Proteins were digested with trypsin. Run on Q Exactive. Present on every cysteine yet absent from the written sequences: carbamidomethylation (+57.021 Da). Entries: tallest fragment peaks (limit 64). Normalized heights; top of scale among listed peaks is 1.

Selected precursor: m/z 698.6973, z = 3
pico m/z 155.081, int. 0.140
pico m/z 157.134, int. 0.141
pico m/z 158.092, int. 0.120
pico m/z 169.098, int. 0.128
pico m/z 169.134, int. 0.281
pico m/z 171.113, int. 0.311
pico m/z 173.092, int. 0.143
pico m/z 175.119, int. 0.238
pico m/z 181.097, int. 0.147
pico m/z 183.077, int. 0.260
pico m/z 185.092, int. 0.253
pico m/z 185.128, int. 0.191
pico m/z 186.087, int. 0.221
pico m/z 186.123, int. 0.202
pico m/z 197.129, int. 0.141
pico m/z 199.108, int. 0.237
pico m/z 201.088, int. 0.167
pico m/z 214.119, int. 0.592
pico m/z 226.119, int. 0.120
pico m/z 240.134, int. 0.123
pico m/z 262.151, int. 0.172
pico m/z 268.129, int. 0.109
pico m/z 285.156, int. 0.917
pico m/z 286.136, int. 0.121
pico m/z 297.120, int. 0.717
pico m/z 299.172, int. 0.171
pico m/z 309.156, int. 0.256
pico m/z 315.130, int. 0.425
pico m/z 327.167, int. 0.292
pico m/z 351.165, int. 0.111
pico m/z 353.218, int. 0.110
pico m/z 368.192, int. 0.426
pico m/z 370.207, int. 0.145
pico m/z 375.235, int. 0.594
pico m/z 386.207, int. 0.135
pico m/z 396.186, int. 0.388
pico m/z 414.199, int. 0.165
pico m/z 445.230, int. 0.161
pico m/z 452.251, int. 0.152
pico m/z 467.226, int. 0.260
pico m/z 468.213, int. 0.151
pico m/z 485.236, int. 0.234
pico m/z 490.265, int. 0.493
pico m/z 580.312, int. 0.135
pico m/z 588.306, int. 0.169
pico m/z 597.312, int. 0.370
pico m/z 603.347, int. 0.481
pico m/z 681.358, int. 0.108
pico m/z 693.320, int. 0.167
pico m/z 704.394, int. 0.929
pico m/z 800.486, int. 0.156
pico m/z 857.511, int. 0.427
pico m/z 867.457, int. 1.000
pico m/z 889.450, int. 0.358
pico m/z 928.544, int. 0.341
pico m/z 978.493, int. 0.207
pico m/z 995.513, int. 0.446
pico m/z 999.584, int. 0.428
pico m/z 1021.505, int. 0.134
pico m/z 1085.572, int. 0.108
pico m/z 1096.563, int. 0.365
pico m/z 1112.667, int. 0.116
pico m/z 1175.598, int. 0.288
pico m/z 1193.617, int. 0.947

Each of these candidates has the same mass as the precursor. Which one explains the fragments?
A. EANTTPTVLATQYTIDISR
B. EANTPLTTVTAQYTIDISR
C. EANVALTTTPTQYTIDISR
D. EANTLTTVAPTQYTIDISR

Answer: C
b and y ion matches: 11 for A, 10 for B, 15 for C and 13 for D.

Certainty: 0.99
Peak assignments:
int. AL-CO	157.134
y1-NH3	158.092
int. VA	171.113
a2	173.092
y1	175.119
int. TP-H2O	181.097
b2-H2O	183.077
int. AL	185.128
int. AN	186.087
int. NV-CO	186.123
int. TP	199.108
b2	201.088
int. NV	214.119
y2	262.151
int. ANV	285.156
b3-H2O	297.120
int. PTQ-H2O	309.156
b3	315.130
int. PTQ	327.167
y3	375.235
b4-H2O	396.186
b4	414.199
b5-H2O	467.226
b5-NH3	468.213
b5	485.236
y4	490.265
b6-H2O	580.312
y10-H2O++	588.306
y10++	597.312
y5	603.347
b7-H2O	681.358
y6	704.394
y7	867.457
y8-NH3	978.493
y8	995.513
y9	1096.563
y10-H2O	1175.598
y10	1193.617